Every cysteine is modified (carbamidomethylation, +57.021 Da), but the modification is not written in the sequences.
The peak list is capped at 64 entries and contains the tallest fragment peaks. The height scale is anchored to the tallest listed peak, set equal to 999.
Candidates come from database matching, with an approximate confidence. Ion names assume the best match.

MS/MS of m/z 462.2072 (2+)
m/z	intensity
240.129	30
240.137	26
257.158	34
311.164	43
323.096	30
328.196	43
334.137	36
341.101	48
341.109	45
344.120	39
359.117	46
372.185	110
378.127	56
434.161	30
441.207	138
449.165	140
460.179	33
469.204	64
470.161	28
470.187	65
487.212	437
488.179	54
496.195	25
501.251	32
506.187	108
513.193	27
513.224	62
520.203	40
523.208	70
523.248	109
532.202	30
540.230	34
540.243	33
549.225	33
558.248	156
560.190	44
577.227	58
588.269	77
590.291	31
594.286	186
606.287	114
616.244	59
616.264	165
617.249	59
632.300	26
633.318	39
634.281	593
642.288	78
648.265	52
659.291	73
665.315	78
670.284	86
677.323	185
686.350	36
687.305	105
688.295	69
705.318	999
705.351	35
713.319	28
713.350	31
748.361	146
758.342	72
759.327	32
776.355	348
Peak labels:
b2: 257.16
b3: 372.19
b4: 487.21
b5: 634.28
b6: 705.32
b7: 776.36
b4-18: 469.20
b4-17: 470.19
b5-18: 616.26
b5-17: 617.25
b6-18: 687.31
b6-17: 688.30
b7-18: 758.34
b7-17: 759.33
a5: 606.29
a6: 677.32
a7: 748.36
internal DFA: 334.14
internal QDD: 359.12
internal DDF: 378.13
internal DDFA: 449.17
internal QDDF: 506.19
Match: KQDDFAAE, probability 98%
Bonds covered: 6 of 7
Taxon: Caulobacter vibrioides
Measured neutral mass: 922.400 Da
Specificity: one end was not made by the enzyme
Order not shown by the fragments: K1-Q2

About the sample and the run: Sample: Caulobacter vibrioides NA1000. Experimental condition: strain: NA1000; medium: PYE. The proteins had been digested by trypsin. Run on timsTOF Pro.